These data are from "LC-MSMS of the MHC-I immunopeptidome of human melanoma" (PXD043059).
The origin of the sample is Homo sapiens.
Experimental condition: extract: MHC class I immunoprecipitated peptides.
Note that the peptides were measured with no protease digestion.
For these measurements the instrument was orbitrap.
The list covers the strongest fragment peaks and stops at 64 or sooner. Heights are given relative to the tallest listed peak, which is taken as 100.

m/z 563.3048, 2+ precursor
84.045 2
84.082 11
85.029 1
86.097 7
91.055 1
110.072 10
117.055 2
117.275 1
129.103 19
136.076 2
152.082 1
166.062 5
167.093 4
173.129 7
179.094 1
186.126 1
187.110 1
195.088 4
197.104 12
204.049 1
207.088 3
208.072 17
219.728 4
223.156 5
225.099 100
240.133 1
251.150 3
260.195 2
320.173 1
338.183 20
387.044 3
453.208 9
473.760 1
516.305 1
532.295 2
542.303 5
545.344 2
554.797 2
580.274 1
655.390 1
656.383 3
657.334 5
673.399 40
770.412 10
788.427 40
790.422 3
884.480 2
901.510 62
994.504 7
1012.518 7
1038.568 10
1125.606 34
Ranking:
1. SHIDQREKI (almost certain, 99%)
Modified residues: none
Formula: C47H80N16O16
Intensity explained: 80%
Bonds covered: 7 of 8
Species: Homo sapiens
Observed mass: 1124.595 Da
Peak identities: imm. E-H2O (84.05) | imm. K-NH3 (84.08) | imm. L/I (86.10) | imm. H (110.07) | a2 (197.10) | b2-H2O (207.09) | internal HI-CO (223.16) | b2 (225.10) | internal HI (251.15) | y2 (260.20) | b3-H2O (320.17) | b3 (338.18) | b4 (453.21) | internal QREK (542.30) | y4 (545.34) | prec-NH3^2 (554.80) | y5-H2O (655.39) | y5 (673.40) | y6-H2O (770.41) | y6 (788.43) | y7-NH3 (884.48) | y7 (901.51) | b8 (994.50) | y8 (1038.57) | prec (1125.61)